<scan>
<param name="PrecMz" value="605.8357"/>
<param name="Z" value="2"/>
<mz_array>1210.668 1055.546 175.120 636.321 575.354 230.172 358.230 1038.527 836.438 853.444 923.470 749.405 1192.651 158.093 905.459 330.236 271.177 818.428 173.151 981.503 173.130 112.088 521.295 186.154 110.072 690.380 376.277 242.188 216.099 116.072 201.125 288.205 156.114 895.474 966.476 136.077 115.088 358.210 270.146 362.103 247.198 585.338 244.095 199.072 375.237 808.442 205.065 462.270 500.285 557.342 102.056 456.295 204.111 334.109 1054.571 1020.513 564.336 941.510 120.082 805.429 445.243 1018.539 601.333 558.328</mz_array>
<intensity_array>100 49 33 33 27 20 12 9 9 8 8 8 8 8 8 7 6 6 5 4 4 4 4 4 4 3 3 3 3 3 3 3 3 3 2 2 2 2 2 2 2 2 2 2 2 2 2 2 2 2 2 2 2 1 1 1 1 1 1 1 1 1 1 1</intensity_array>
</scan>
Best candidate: (tmt)-QYDLSSLR
Confidence: 99%
Could also be: none in contention
Mass error: +1.0 ppm
Explained intensity: 71%
Bond coverage: 7 of 7
Observed mass: 1209.657 Da
Order not fixed by the main ion series: none
Peak identities: 112.09 -> imm(R-NH3), 136.08 -> imm(Y), 158.09 -> y1-NH3, 173.13 -> int LS-CO, 175.12 -> y1, 201.13 -> int LS, 230.17 -> intact tag, 271.18 -> y2-NH3, 288.21 -> y2, 330.24 -> a1, 358.21 -> y3-NH3, 358.23 -> b1, 375.24 -> y3, 445.24 -> y4-NH3, 462.27 -> y4, 521.30 -> b2, 557.34 -> y5-H2O, 558.33 -> y5-NH3, 575.35 -> y5, 636.32 -> b3, 690.38 -> y6, 749.41 -> b4, 808.44 -> a5, 818.43 -> b5-H2O, 836.44 -> b5, 853.44 -> y7, 895.47 -> a6, 905.46 -> b6-H2O, 923.47 -> b6, 1018.54 -> b7-H2O, 1210.67 -> precursor

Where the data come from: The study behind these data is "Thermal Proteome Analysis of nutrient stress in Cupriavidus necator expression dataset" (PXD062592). In terms of species, the sample is from Cupriavidus necator H16. The sample: strain: H16; material: cells. Cleaved with trypsin. Which instrument? Q Exactive. Note that fragments of known charge are reported as if singly charged.